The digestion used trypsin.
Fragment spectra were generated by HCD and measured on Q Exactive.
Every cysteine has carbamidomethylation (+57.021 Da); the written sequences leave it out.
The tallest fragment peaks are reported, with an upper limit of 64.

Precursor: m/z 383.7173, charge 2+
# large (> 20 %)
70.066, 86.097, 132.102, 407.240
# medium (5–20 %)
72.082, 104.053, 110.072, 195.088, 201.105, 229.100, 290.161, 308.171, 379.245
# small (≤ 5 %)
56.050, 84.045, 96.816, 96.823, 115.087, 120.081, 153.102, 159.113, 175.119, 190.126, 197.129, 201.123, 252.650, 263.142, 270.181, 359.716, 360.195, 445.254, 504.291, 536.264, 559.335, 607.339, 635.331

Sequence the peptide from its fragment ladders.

From precursor m/z 383.7173 and charge 2+, the neutral mass comes to 765.420 Da.

y ladder as read from the C-terminus, with water plus a proton (19.018) as the base:
y1 132.102: +113.084 = L/I
y2 263.142: +131.040 = M
y3 360.195: +97.053 = P
Gap from the last y ion to MH+: 406.23 = a stretch of undetermined residues

b series, N-terminal residue first, counted from a proton (1.007):
b2 195.088: +194.081 = possibly G + H (order not shown)
b3 308.171: +113.083 = L/I
b4 407.240: +99.069 = V
b5 504.291: +97.051 = P
b6 635.331: +131.040 = M
Going from the last b ion to the whole peptide (MH+ minus water): 113.09 = L/I

Combined: [gap 194.081]LVPML. These steps give only the mass of each gap. Read L as L or I.

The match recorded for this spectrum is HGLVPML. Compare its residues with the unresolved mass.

194.081 Da is HG, whose residues add up to 194.080.
The peptide's calculated mass is 765.421 Da.

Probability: 0.95
Identified fragments: {"immonium P": 70.066, "immonium V": 72.082, "immonium L/I": 86.097, "immonium M": 104.053, "immonium H": 110.072, "y_1": 132.102, "b_2": 195.088, "internal VP": 197.129, "internal PM-28": 201.105, "internal PM": 229.100, "b_5^2": 252.650, "y_2": 263.142, "internal GLV": 270.181, "b_3-18": 290.161, "b_3": 308.171, "y_3": 360.195, "a_4": 379.245, "b_4": 407.240, "b_5": 504.291, "a_6": 607.339, "b_6": 635.331}